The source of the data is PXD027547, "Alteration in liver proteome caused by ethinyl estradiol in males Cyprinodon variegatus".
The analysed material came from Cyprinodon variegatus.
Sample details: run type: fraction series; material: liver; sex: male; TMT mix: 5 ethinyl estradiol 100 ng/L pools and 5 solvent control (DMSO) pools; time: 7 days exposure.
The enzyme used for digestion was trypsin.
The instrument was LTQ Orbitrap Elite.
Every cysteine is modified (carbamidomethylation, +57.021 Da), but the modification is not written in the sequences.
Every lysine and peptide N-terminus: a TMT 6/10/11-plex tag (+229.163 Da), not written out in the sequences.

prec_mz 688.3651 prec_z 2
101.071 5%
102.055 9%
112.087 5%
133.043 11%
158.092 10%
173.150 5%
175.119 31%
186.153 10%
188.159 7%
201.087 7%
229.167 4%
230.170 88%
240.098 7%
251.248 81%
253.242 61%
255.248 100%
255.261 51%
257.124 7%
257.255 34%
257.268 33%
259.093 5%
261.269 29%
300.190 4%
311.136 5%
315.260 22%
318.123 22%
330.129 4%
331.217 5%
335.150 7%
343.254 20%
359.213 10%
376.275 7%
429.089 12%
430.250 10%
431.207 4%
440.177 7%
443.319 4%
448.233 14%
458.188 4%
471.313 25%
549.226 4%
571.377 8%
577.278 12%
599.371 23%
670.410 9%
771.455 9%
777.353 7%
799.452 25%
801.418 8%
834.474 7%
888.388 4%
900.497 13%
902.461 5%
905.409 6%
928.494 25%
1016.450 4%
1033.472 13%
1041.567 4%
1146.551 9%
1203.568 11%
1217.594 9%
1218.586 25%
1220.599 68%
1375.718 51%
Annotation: immonium Q 101.071; immonium E 102.055; immonium R-NH3 112.087; immonium C(cam) 133.043; y1-NH3 158.092; y1 175.119; cleaved tag 230.170; a1 315.260; y2-NH3 318.123; int AEE 330.129; y2 335.150; b1 343.254; y3-NH3 431.207; a2 443.319; y3 448.233; int QAEE 458.188; b2 471.313; a3 571.377; y4 577.278; b3 599.371; b4 670.410; a5 771.455; y6 777.353; b5 799.452; y7-NH3 888.388; a6 900.497; y7 905.409; b6 928.494; y8-NH3 1016.450; y8 1033.472; precursor 1375.718
Likeliest peptide: LQQAEELCR (confidence 99%)
Calculated monoisotopic mass: 1374.7128 Da
Mass error: +2.0 ppm
Matched intensity: 43%
Backbone bonds with an ion: 8 of 8
Source protein: Signal recognition particle subunit SRP72 (A0A3Q2G8N8)